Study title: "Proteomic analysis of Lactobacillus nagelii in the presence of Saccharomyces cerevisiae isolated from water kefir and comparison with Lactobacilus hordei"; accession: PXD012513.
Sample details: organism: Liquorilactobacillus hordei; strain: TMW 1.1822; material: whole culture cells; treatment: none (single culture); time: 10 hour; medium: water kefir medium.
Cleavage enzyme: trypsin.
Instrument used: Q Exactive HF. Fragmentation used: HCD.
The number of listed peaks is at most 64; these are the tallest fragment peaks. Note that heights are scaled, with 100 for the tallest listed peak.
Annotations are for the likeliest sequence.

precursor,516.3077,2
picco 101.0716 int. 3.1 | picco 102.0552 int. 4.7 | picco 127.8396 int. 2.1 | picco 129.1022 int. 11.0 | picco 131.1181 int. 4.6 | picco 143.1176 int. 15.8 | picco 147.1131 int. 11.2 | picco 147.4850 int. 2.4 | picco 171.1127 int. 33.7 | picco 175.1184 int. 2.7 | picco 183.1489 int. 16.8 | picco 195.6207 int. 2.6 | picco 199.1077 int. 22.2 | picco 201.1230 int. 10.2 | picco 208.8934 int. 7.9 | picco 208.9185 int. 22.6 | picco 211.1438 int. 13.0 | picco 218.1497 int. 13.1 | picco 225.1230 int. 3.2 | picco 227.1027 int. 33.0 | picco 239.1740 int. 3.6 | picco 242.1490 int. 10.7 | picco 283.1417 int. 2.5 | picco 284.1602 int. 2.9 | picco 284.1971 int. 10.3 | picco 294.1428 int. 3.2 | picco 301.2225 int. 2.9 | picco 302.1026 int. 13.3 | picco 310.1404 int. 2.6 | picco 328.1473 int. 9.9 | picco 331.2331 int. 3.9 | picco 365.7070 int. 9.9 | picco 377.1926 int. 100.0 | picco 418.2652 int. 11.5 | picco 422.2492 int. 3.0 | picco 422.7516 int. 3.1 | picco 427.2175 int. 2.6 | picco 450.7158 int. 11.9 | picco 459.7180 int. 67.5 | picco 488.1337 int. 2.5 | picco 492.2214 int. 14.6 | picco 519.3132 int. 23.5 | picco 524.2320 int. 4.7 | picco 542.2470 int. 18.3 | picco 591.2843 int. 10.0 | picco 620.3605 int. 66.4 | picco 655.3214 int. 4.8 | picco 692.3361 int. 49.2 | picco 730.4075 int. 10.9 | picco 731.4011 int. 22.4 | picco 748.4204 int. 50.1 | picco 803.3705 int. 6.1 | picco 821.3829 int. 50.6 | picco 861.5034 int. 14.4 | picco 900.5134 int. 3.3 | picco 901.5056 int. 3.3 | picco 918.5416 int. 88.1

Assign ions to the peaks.
147.1131 (y1 +K) | 218.1497 (y2 +A) | 331.2331 (y3 +L) | 418.2652 (y4 +S) | 519.3132 (y5 +T) | 620.3605 (y6 +T) | 748.4204 (y7 +Q) | 861.5034 (y8 +L) | 171.1127 (b2 +IG) | 284.1971 (b3 +L) | 129.1022 (y1-H2O) | 201.1230 (y2-NH3) | 730.4075 (y7-H2O) | 365.7070 (y7-H2O++) | 422.2492 (y8-H2O++) | 900.5134 (y9-H2O) | 901.5056 (y9-NH3) | 143.1176 (a2) | 242.1490 (internal LQ) | 101.0716 (Imm-Q) | 422.7516 (y8-H2O++ iso1)

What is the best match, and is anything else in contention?
IGLQTTSLAK
Conf.: 99%

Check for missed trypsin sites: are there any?
No missed sites.

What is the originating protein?
DNA-directed RNA polymerase subunit beta' (rpoC, A0A3Q8CS41, Liquorilactobacillus hordei), residues 537 to 546.